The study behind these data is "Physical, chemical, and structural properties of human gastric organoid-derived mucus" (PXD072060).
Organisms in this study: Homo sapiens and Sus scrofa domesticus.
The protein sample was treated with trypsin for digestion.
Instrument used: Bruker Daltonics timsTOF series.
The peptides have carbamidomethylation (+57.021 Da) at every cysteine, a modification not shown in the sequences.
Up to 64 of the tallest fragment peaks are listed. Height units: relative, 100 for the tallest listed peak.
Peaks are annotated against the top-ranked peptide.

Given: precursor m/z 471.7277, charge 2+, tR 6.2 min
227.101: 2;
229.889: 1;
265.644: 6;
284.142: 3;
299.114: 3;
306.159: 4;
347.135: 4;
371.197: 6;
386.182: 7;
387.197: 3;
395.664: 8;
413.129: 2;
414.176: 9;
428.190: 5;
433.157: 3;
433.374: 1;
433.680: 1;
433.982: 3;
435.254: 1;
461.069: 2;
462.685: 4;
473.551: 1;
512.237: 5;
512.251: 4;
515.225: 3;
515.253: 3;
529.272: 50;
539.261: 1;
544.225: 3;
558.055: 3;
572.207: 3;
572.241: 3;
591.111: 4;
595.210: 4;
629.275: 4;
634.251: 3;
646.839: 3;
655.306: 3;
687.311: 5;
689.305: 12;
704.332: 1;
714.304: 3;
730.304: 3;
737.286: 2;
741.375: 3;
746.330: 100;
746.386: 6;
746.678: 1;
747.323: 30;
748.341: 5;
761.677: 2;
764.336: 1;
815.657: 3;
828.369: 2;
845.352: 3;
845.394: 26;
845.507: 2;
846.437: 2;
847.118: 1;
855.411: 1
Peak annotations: y5 at 529.272; y6 +C at 689.305; y7 +G at 746.330; y8 +V at 845.394; b4 at 414.176; y5-NH3 at 512.251; y8-NH3 at 828.369; int. PE at 227.101
Putative peptide: PVGCPEGAR [99%]
Mods: only the fixed ones | Elemental formula: C38H63N13O13S | Calculated mass: 941.4389 Da | Precursor error: +2.1 ppm | Explained intensity: 52% | Backbone bonds with an ion: 4 of 8 | Source protein: Mucin-5AC (MUC5AC, P98088) | Residues: 5354-5362